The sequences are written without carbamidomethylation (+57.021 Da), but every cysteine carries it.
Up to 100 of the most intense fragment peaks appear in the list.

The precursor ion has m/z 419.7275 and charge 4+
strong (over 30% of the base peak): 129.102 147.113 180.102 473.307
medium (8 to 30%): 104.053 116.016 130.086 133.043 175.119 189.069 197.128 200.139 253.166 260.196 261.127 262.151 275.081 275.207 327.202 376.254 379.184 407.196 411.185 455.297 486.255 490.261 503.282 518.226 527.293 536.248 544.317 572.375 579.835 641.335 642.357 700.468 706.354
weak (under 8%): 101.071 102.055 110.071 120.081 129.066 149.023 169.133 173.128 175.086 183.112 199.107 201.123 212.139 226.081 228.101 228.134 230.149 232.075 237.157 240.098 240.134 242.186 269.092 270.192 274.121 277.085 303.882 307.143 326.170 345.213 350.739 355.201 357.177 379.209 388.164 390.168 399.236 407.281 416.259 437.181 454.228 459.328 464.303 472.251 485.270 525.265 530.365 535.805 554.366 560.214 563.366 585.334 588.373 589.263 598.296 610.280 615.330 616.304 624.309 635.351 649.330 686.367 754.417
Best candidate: LM[Oxidation]EQACNIKVPTKK (99%)
Chemical formula: C71H126N20O22S2
Calculated mass: 1674.8797 Da
Precursor mass error: +0.7 ppm
Backbone bonds with an ion: 12 of 13
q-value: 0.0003
Source protein: Rab GTPase-activating protein 1-like (RABGAP1L, Q5R372)
Location: 772-785
Organism: Homo sapiens
Neutral mass: 1674.881 Da
Fragment annotation:
101.07 imm(Q)
102.06 imm(E)
104.05 imm(M)
129.10 y1-H2O
130.09 y1-NH3
133.04 imm(C(cam))
147.11 y1
197.13 b2-CH4SO
237.16 y4++
261.13 b2
275.21 y2
326.17 b3-CH4SO
327.20 internal PTK
350.74 y6++
376.25 y3
388.16 internal CNI
390.17 b3
407.28 y7++
454.23 b4-CH4SO
455.30 y4-H2O
464.30 y8++
473.31 y4
518.23 b4
525.27 b5-CH4SO
535.81 y9-NH3++
544.32 y9++
554.37 y5-H2O
572.38 y5
579.84 y10++
589.26 b5
635.35 y11-NH3++
700.47 y6

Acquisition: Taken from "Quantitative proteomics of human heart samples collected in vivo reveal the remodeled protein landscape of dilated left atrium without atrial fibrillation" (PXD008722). Sample organism: Homo sapiens. The proteins had been digested by trypsin. Acquisition: HCD on Q Exactive.